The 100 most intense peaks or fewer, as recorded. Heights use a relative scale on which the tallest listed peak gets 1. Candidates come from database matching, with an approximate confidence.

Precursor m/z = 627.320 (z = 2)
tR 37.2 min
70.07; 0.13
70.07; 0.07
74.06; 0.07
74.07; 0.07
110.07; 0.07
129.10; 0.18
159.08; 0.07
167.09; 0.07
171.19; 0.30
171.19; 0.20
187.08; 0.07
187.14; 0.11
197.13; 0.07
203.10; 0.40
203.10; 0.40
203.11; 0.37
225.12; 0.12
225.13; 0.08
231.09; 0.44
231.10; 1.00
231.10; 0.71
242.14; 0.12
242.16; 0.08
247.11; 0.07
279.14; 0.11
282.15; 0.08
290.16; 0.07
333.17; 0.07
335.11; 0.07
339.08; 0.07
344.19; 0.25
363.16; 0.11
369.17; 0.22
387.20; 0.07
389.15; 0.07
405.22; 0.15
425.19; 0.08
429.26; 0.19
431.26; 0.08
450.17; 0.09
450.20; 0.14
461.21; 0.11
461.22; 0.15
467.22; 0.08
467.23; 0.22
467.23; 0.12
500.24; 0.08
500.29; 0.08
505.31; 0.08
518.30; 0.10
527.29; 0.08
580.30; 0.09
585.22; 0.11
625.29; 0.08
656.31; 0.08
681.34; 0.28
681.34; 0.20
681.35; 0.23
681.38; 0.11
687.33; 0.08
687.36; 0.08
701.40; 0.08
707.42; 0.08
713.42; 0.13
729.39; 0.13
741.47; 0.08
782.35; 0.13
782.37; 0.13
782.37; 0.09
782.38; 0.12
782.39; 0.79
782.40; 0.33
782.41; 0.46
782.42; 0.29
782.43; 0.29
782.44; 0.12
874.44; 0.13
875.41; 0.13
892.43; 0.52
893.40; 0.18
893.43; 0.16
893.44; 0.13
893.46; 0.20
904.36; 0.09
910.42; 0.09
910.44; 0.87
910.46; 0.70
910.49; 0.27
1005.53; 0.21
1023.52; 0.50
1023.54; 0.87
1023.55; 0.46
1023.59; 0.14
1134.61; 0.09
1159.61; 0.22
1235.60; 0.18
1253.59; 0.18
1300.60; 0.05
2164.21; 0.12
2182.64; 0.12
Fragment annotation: 467.23 y(3)+ +REY; 580.30 y(4)+ +I; 681.35 y(5)+ +T; 782.40 y(6)+ +T; 910.46 y(7)+ +Q; 1023.54 y(8)+ +I; 231.10 b(2)+ +TE; 450.20 y(3)-NH3+; 1005.53 y(8)-H2O+; 74.06 a(1)+; 203.10 a(2)+
Possible sequences:
- TEIQTTIREY, 99%
Formula: C54H88N14O20
Theoretical neutral mass: 1252.6299 Da
Backbone bonds with an ion: 6 of 9
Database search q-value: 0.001
Organism: Homo sapiens
Measured neutral mass: 1252.625 Da
Residues whose order the peaks leave open: T1-E2, R8-Y10

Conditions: The biological source of the sample is Homo sapiens. The study asks whether the peptide-editing chaperone tapasin focuses the MHC class I peptide repertoire toward high-affinity ligands. MHC class I peptides were eluted from 721.220 cells engineered to express tapasin and one of three closely related allomorphs: HLA-B*44:02 (tapasin dependent), HLA-B*44:05 (tapasin independent) or HLA-B*44:05 W147A (tapasin dependent). The peptides of each line were fractionated into pools and analysed by mass spectrometry. Sample conditions: strain: LCL 721.220; material: B-lymphoblast cell line; genotype: HLA-B*44:02 with tapasin; extract: MHC class I immunoaffinity purified peptides, acid eluted; fraction: 3. Measurement was carried out with no protease digestion. MS used: TripleTOF 5600.